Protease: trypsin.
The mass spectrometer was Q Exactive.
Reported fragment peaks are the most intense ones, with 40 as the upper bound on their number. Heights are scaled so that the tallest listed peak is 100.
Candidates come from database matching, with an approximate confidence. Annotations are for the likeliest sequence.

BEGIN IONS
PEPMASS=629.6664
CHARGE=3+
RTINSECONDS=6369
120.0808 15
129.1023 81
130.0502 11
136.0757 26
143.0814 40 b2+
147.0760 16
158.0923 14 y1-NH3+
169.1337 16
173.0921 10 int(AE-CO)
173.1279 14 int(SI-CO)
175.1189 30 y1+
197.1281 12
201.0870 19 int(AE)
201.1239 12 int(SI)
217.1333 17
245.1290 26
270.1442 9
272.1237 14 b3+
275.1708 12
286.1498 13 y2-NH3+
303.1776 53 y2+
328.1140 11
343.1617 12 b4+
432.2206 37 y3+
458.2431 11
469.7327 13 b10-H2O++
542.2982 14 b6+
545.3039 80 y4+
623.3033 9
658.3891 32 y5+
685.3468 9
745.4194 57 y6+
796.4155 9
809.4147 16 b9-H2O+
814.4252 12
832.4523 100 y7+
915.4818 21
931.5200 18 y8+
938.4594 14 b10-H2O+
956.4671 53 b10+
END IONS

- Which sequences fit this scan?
  AAEAKASPTEVSSILEQR (confidence 99%)

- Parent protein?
  ATP synthase subunit alpha (AFUA_8G05320, Q4WC88, Aspergillus fumigatus), residues 44 to 61.